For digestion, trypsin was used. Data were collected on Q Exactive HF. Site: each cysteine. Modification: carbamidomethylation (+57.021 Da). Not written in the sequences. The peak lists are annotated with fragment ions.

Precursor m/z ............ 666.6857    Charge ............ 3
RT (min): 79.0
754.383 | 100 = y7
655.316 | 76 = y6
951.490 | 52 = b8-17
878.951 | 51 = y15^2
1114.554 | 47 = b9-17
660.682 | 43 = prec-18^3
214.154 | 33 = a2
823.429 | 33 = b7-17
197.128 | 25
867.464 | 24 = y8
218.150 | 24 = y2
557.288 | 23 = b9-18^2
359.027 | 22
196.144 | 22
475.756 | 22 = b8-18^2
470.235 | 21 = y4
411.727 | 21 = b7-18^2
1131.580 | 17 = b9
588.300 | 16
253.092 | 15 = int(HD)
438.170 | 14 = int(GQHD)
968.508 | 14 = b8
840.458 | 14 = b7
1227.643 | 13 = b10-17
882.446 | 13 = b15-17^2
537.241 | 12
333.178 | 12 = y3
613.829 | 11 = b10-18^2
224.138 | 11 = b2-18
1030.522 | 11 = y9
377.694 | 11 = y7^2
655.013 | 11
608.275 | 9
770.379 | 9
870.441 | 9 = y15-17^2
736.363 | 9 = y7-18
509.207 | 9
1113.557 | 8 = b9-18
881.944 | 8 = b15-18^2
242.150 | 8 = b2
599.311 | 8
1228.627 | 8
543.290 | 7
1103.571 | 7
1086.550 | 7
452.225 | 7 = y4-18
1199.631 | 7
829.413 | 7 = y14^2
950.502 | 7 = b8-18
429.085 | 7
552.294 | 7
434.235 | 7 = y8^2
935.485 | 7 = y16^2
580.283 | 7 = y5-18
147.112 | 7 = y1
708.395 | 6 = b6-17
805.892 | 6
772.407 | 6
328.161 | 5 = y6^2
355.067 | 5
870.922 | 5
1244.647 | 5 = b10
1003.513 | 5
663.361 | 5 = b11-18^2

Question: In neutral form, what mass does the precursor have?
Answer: 1997.035 Da = 3 × (m/z − 1.00728).

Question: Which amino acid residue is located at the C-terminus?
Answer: That is lysine (K).

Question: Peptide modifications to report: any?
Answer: No, there is none to report.

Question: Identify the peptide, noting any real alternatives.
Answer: QIVDRLDQYIVGQHDAK
ID confidence: secure, 99%

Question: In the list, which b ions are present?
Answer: b2, b7, b8, b9 and b10.

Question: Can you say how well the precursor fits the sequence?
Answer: The expected m/z is 666.6850, making the error +1.1 ppm.